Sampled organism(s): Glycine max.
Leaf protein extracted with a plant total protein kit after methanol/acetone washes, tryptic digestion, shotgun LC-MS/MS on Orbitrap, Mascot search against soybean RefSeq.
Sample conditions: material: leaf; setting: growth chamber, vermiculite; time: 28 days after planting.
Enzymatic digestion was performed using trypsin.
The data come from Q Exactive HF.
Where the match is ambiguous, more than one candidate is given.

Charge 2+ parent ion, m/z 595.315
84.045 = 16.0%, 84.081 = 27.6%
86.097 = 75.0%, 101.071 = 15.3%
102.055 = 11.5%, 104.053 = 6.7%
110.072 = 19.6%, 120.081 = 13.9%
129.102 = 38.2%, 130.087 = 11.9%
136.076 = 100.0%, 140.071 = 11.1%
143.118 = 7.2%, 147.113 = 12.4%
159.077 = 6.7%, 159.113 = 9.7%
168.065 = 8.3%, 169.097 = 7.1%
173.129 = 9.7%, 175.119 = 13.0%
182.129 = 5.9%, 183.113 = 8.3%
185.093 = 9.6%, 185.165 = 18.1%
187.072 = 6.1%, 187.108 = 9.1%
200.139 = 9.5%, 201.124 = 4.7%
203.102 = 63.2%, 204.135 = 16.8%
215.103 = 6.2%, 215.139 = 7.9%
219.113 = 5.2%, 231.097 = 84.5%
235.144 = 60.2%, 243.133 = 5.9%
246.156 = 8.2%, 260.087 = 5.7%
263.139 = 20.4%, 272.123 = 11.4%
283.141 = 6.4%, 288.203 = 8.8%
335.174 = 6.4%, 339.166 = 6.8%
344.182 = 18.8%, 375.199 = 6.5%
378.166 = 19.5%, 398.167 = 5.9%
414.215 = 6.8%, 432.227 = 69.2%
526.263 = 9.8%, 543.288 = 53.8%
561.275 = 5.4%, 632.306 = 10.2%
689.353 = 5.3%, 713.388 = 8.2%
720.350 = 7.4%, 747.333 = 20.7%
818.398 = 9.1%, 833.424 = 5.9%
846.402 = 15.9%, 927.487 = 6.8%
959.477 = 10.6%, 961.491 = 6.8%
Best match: YVDVGIPANNK (firm, 99%)
Matched intensity: 42%; Bond coverage: 6 of 10; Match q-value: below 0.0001; Residues the ladder does not order: Y1-V2, G5-I6, P7-A8
Fragment annotation:
imm K-17 84.081
imm L/I 86.097
y1-18 129.102
y1-17 130.087
imm Y 136.076
y1 147.113
a2 235.144
b2 263.139
int(DVG) 272.123
int(PAN) 283.141
y3 375.199
b3 378.166
y5-17 526.263
y5 543.288
y7 713.388
y9 927.487